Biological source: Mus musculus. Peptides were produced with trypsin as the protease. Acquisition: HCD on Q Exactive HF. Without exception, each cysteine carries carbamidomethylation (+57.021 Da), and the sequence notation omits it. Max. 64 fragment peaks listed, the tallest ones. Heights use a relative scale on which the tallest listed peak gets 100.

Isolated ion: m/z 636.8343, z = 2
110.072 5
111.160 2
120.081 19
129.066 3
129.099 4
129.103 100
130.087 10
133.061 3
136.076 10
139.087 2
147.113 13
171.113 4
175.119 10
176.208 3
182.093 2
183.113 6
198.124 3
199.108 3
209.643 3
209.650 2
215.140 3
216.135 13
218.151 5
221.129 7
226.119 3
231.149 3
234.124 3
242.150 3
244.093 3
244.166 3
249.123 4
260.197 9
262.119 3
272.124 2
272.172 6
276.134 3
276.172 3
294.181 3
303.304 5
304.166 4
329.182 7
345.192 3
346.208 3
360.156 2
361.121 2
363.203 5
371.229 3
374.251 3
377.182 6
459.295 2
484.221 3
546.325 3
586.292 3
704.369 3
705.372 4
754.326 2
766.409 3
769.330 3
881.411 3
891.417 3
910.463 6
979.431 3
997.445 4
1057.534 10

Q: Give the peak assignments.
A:
ion	m/z
y1	147.11
y2	218.15
y3	346.21
y4	459.30
y5	546.33
y7	766.41
y9	910.46
y10	1057.53
b2	216.14
b3	363.20
y1-H2O	129.10
y1-NH3	130.09
y3-NH3	329.18
b2-H2O	198.12
b2-NH3	199.11
b3-H2O	345.19
F immonium	120.08
Y immonium	136.08

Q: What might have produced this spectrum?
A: SKFGSGYSLQAK [very high]

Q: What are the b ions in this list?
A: b2 and b3.